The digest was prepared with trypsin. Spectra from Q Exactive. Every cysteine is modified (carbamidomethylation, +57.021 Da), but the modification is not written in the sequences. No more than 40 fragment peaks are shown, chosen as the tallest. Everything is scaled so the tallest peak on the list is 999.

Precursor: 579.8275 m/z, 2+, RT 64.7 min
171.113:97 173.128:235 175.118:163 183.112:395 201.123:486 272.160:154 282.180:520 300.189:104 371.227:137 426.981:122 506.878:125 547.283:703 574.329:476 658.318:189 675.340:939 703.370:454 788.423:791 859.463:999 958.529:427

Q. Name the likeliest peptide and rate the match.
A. VTVAIQGESVR
Probability correct: 99%

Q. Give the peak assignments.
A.
y1: 175.118
y5: 547.283
y6: 675.340
y7: 788.423
y8: 859.463
y9: 958.529
b2: 201.123
b3: 300.189
b4: 371.227
y6-NH3: 658.318
b2-H2O: 183.112
b3-H2O: 282.180
a2: 173.128
internal VA: 171.113
internal TVA: 272.160

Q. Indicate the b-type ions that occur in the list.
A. b2, b3 and b4.

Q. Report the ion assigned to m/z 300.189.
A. It is b3 at m/z 300.189: the first 3 residues (VTV), charge 1+.

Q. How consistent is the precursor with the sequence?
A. The deviation from the calculated m/z of 579.8275 is 0.0 ppm.